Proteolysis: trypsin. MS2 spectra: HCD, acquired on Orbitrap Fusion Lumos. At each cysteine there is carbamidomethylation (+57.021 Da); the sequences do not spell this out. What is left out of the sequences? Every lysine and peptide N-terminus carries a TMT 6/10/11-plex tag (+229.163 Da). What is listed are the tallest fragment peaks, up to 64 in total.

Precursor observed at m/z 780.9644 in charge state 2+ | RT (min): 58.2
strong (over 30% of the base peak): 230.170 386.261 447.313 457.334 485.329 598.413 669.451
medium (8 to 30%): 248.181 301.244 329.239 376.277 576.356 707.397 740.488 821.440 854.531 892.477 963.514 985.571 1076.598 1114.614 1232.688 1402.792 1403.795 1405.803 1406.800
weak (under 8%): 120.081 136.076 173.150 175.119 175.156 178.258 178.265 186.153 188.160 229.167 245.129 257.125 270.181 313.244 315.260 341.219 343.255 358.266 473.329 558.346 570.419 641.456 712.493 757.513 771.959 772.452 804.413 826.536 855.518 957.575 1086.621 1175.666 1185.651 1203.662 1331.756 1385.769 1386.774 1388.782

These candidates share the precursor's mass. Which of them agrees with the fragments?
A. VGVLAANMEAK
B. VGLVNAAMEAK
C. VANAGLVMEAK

Best fit: A
Matched b and y ions stand at 20 for A, 14 for B and 10 for C.

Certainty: secure
Marked peaks: 376.277 y1; 447.313 y2; 576.356 y3; 707.397 y4; 821.440 y5; 892.477 y6; 963.514 y7; 1076.598 y8; 1175.666 y9; 1232.688 y10; 329.239 b1; 386.261 b2; 485.329 b3; 598.413 b4; 669.451 b5; 740.488 b6; 854.531 b7; 985.571 b8; 1114.614 b9; 1185.651 b10; 558.346 y3-H2O; 804.413 y5-NH3; 301.244 a1; 358.266 a2; 457.334 a3; 570.419 a4; 641.456 a5; 712.493 a6; 826.536 a7; 957.575 a8; 1086.621 a9; 771.959 precursor-H2O++; 772.452 precursor-NH3++; 257.125 internal AAN; 270.181 internal GVL; 341.219 internal GVLA; 230.170 tag ion